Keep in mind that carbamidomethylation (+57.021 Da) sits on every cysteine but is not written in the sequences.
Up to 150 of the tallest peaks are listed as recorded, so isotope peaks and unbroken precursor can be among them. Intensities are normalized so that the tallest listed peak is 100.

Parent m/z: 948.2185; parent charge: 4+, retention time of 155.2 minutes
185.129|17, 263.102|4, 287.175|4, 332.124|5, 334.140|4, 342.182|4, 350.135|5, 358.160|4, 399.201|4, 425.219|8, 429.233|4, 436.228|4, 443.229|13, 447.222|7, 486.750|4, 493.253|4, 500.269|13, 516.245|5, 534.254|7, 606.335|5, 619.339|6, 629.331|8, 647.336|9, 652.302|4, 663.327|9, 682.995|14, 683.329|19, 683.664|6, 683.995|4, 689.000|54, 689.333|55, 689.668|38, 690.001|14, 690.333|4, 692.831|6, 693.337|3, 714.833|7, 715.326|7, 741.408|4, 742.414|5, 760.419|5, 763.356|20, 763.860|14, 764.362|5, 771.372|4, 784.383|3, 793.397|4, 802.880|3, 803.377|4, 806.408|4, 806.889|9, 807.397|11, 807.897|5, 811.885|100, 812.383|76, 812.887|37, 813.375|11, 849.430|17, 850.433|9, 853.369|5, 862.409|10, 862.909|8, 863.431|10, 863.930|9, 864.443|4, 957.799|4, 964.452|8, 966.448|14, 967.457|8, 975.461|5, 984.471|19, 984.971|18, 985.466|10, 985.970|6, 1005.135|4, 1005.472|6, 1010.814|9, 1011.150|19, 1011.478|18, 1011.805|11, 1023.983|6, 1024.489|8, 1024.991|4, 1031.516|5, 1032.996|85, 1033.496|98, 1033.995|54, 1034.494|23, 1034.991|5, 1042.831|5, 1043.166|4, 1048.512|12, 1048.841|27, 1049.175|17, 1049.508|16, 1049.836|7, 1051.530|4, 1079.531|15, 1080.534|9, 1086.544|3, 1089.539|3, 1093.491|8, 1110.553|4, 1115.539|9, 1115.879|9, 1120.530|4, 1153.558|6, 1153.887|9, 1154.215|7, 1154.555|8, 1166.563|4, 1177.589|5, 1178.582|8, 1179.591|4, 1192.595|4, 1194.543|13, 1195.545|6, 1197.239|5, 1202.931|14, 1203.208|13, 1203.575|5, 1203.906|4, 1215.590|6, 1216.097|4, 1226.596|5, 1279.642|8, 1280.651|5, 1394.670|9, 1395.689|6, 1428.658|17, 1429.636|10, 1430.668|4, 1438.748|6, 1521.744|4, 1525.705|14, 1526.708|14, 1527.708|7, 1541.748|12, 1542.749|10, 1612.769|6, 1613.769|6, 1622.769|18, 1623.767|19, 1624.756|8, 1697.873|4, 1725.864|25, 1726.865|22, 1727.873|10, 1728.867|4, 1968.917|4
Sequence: LAFDSILCEALQHNLPPFTPPPHTEDSVYPMPR
Certainty: 0.99
Modified residues: only the fixed ones
Share of listed intensity explained: 77%
Taxon: Homo sapiens
Peaks accounted for: 500.27 -> y4 | 663.33 -> y5 | 849.43 -> y7 | 425.22 -> y7^2 | 964.45 -> y8 | 1093.49 -> y9 | 1194.54 -> y10 | 1428.66 -> y12 | 714.83 -> y12^2 | 1525.71 -> y13 | 763.36 -> y13^2 | 1622.77 -> y14 | 811.89 -> y14^2 | 862.41 -> y15^2 | 984.47 -> y17^2 | 1033.00 -> y18^2 | 689.00 -> y18^3 | 1089.54 -> y19^2 | 1010.81 -> y26^3 | 1048.51 -> y27^3 | 1153.56 -> y30^3 | 185.13 -> b2 | 447.22 -> b4 | 534.25 -> b5 | 647.34 -> b6 | 760.42 -> b7 | 1120.53 -> b10 | 1612.77 -> b14 | 806.89 -> b14^2 | 1725.86 -> b15 | 863.43 -> b15^2 | 802.88 -> y14-H2O^2 | 803.38 -> y14-NH3^2 | 975.46 -> y17-H2O^2 | 1023.98 -> y18-H2O^2 | 516.25 -> b5-H2O | 629.33 -> b6-H2O | 742.41 -> b7-H2O | 1215.59 -> b11-H2O | 1697.87 -> a15 | 263.10 -> internal FD | 332.12 -> internal FDS-H2O | 334.14 -> internal AFD | 342.18 -> internal PPF | 350.14 -> internal FDS | 429.23 -> internal DSIL | 443.23 -> internal PPFT | 493.25 -> internal LQHN | 689.33 -> y18^3 13C | 689.67 -> y18^3 13C2 | 690.00 -> y18^3 13C3 | 763.86 -> y13^2 13C | 764.36 -> y13^2 13C2 | 807.40 -> b14^2 13C | 807.90 -> b14^2 13C2 | 812.38 -> y14^2 13C | 812.89 -> y14^2 13C2 | 850.43 -> y7 13C | 862.91 -> y15^2 13C | 863.93 -> b15^2 13C | 984.97 -> y17^2 13C | 985.47 -> y17^2 13C2 | 985.97 -> y17^2 13C3 | 1011.15 -> y26^3 13C | 1011.48 -> y26^3 13C2 | 1011.81 -> y26^3 13C3 | 1024.49 -> y18-H2O^2 13C | 1024.99 -> y18-H2O^2 13C2 | 1033.50 -> y18^2 13C | 1034.00 -> y18^2 13C2 | 1034.49 -> y18^2 13C3 | 1048.84 -> y27^3 13C | 1049.18 -> y27^3 13C2 | 1049.51 -> y27^3 13C3 | 1153.89 -> y30^3 13C | 1154.22 -> y30^3 13C2 | 1154.56 -> y30^3 13C3 | 1195.55 -> y10 13C | 1526.71 -> y13 13C | 1527.71 -> y13 13C2 | 1613.77 -> b14 13C | 1623.77 -> y14 13C | 1726.87 -> b15 13C | 1727.87 -> b15 13C2 | 1728.87 -> b15 13C3

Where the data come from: The biological source of the sample is Homo sapiens. Recorded for this sample: run type: fraction series; material: cell lysate tryptic digest; method: 2D SCX-RP UHPLC-MS/MS, long gradients; fraction: SCX 500 mM salt step. MS/MS fragmentation: HCD.